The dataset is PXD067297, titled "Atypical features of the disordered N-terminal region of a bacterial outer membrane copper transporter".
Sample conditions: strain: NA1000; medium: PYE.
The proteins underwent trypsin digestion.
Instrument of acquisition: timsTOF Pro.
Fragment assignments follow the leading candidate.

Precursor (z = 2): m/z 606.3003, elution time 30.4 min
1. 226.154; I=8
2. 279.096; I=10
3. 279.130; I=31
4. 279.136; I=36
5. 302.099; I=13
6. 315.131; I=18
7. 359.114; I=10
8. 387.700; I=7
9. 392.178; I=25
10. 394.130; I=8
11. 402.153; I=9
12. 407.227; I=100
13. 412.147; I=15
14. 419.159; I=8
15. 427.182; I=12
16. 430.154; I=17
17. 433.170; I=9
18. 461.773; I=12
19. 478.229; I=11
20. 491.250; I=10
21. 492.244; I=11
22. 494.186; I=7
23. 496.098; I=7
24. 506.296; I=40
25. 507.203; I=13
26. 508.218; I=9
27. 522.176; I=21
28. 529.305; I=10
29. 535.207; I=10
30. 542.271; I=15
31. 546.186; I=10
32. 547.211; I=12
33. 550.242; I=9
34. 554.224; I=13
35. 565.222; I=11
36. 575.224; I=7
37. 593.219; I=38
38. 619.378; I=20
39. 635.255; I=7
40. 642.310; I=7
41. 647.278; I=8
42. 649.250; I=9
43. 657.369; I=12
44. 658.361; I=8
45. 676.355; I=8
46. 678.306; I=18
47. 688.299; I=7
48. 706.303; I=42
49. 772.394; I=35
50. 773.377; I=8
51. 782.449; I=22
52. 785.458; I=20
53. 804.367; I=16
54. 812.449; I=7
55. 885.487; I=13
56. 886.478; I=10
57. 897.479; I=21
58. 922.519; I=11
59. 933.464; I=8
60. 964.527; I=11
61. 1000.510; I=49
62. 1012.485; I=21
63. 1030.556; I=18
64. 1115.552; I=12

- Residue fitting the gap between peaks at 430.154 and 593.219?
  Observed difference: 163.065. Matching residue: tyrosine (Y). Residue mass: 163.063.

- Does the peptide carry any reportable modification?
  No, there is none to report.

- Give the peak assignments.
  279.136: y2+ +PY
407.227: y3+ +K
506.296: y4+ +V
619.378: y5+ +L
782.449: y6+ +Y
897.479: y7+ +D
1012.485: y8+ +D
542.271: y9++ +A
315.131: b4+
430.154: b5+ +D
593.219: b6+ +Y
706.303: b7+ +L
933.464: b9+ +VK
412.147: b5-H2O+
688.299: b7-H2O+
565.222: a6+
678.306: a7+
226.154: internal KP
279.096: internal DY
302.099: internal ADD
392.178: internal DYL
491.250: internal DYLV

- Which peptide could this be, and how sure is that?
  AGADDYLVKPY
Est. probability: 99%

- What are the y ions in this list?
  y2, y3, y4, y5, y6, y7, y8 and y9.

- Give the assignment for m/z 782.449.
  m/z 782.449 represents y6+, namely the last 6 residues (YLVKPY), charge 1+.

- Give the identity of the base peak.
  At m/z 407.227 the ion is y3+, which denotes the last 3 residues (KPY), charge 1+.